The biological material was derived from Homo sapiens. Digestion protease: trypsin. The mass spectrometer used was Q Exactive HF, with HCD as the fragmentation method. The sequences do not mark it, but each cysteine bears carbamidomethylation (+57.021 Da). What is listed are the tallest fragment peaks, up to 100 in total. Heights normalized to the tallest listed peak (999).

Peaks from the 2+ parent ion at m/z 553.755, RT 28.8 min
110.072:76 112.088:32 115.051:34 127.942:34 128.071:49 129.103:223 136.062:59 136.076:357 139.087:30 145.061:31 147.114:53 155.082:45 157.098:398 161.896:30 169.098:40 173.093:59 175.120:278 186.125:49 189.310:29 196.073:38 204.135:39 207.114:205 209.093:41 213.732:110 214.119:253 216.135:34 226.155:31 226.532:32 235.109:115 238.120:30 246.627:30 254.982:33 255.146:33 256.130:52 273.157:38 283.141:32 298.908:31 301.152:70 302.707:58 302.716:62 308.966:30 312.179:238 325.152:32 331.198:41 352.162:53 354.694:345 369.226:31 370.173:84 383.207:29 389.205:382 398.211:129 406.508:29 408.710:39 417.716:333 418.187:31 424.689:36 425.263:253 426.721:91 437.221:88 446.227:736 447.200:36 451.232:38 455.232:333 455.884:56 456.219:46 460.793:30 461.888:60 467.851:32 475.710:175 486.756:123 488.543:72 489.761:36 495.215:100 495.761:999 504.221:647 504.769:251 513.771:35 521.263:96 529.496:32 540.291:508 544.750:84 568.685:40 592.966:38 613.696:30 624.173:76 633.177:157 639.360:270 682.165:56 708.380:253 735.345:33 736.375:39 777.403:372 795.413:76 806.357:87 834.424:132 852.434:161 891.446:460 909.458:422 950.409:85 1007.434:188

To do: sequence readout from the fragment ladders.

Converting the precursor at m/z 553.755 (2+) to neutral mass gives 1105.495 Da.

y ladder from the C-terminus, baseline water + proton = 19.018:
y1 175.120: +156.102 = R
y2 312.179: +137.059 = H
y3 425.263: +113.084 = L/I
y4 540.291: +115.028 = D
y5 639.360: +99.069 = V
y6 806.357: +166.997 = S(+79.97)
y8 950.409: +144.052 = a gap (could be G + S, in either order)
y9 1007.434: +57.025 = G
Gap from the last y ion to MH+: 99.07 = V

b series from the N-terminal end, starting value H+ (1.007):
b(n) 157.098: +156.091 = a gap (could be R, or G + V, in either order)
b(n) 214.119: +57.021 = G
b(n) 301.152: +87.033 = S

It matches VGGSS(ph)VDLHR, which is 1105.492 Da by calculation. The ladders do not distinguish L from I.

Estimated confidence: firm
What each peak is: y1 = 175.120; y2 = 312.179; y3 = 425.263; y4 = 540.291; y5 = 639.360; y6 = 806.357; y7++ = 447.200; y8 = 950.409; y8++ = 475.710; y9 = 1007.434; y9++ = 504.221; b2 = 157.098; b3 = 214.119; b4 = 301.152; y6-H3PO4 = 708.380; y6-H3PO4++ = 354.694; y7-H3PO4 = 795.413; y7-H3PO4++ = 398.211; y8-H3PO4 = 852.434; y8-H3PO4++ = 426.721; y9-H3PO4 = 909.458; y9-H3PO4++ = 455.232; y9-H2O++ = 495.215; b2-H2O = 139.087; b4-H2O = 283.141; b5-H3PO4 = 370.173; a2 = 129.103; a3 = 186.125; a4 = 273.157; p-H3PO4++ = 504.769; p-H2O++ = 544.750; int. GG = 115.051; int. GS = 145.061; imm H = 110.072; imm R-NH3 = 112.088